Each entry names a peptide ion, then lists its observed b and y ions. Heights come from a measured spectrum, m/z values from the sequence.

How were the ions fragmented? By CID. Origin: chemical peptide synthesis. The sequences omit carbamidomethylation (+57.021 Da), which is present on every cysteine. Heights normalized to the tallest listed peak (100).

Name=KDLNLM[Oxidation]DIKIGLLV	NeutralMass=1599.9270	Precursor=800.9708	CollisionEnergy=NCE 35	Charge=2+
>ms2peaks
[959.487, 100] b8
[755.539, 80] y7
[742.431, 77] b13²⁺
[846.403, 76] b7
[642.455, 38] y6
[685.889, 34] b12²⁺
[1087.582, 32] b9
[584.340, 26] b5
[1017.601, 24] y9
[731.376, 23] b6
[1200.666, 18] b10
[870.566, 17] y8
[600.836, 16] b10²⁺
[629.347, 13] b11²⁺
[1130.685, 13] y10
[514.360, 10] y5
[1472.839, 9] y13
[357.213, 9] b3
[1357.812, 9] y12
[1244.728, 7] y11
[471.256, 7] b4
[1257.687, 6] b11
[679.410, 5] y12²⁺
[1370.771, 5] b12
[244.129, 3] b2
[544.294, 3] b9²⁺
[736.923, 3] y13²⁺
[401.276, 2] y4
[480.247, 2] b8²⁺
[509.304, 2] y9²⁺
[231.170, 2] y2
[423.705, 2] b7²⁺
[344.254, 2] y3
[378.273, 1] y7²⁺
[435.787, 1] y8²⁺
[1483.855, 1] b13

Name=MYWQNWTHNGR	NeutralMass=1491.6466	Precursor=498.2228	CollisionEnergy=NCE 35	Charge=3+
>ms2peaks
[599.779, 100] y9²⁺
[681.310, 38] y10²⁺
[295.111, 7] b2
[442.710, 5] y7²⁺
[483.242, 3] y4
[506.739, 2] y8²⁺
[481.190, 2] b3
[584.290, 2] y5
[346.183, 1] y3
[385.688, 1] y6²⁺
[884.412, 1] y7
[292.649, 1] y5²⁺
[609.249, 1] b4
[770.369, 1] y6
[242.125, 1] y4²⁺
[723.292, 1] b5
[232.140, 1] y2
[175.119, 1] y1
[631.264, 1] b9²⁺
[574.243, 1] b8²⁺
[909.371, 1] b6
[1012.471, 1] y8
[659.775, 1] b10²⁺
[1010.419, 1] b7

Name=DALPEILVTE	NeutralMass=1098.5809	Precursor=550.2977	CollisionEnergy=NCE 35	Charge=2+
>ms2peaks
[851.487, 100] b8
[461.261, 46] y4
[249.108, 45] y2
[639.335, 45] b6
[952.535, 39] b9
[752.419, 24] b7
[800.440, 18] y7
[526.251, 15] b5
[348.177, 11] y3
[574.345, 10] y5
[300.155, 8] b3
[703.387, 6] y6
[187.071, 6] b2
[397.208, 5] b4
[913.524, 1] y8
[984.561, 1] y9

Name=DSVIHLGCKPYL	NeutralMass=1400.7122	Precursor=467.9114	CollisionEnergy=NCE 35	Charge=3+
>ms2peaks
[550.800, 100] y9²⁺
[600.334, 73] y10²⁺
[494.258, 19] y8²⁺
[203.066, 11] b2
[635.816, 8] b11²⁺
[392.218, 7] y3
[425.728, 7] y7²⁺
[415.219, 5] b4
[302.135, 4] b3
[737.365, 4] y6
[643.850, 3] y11²⁺
[680.344, 3] y5
[850.449, 3] y7
[361.695, 2] b7²⁺
[295.165, 2] y2
[520.313, 2] y4
[340.675, 2] y5²⁺
[369.186, 1] y6²⁺
[722.383, 1] b7
[333.184, 1] b6²⁺
[665.362, 1] b6
[554.284, 1] b10²⁺
[132.102, 1] y1
[505.758, 1] b9²⁺
[987.508, 1] y8
[882.414, 1] b8

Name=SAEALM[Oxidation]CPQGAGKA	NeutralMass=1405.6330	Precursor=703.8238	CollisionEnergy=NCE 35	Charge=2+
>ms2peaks
[1132.476, 100] b11
[788.372, 68] y8
[935.407, 61] y9
[619.276, 48] b6
[628.341, 48] y7
[275.171, 48] y3
[403.230, 46] y5
[1004.418, 42] b9
[624.789, 40] y12²⁺
[779.306, 35] b7
[1048.491, 28] y10
[472.240, 20] b5
[1189.498, 18] b12
[1119.529, 18] y11
[560.268, 16] y11²⁺
[1061.439, 14] b10
[359.156, 11] b4
[346.208, 11] y4
[659.300, 9] b13²⁺
[288.119, 7] b3
[660.308, 5] y13²⁺
[524.749, 4] y10²⁺
[218.150, 3] y2
[468.207, 3] y9²⁺
[531.289, 3] y6
[876.359, 3] b8
[1248.571, 1] y12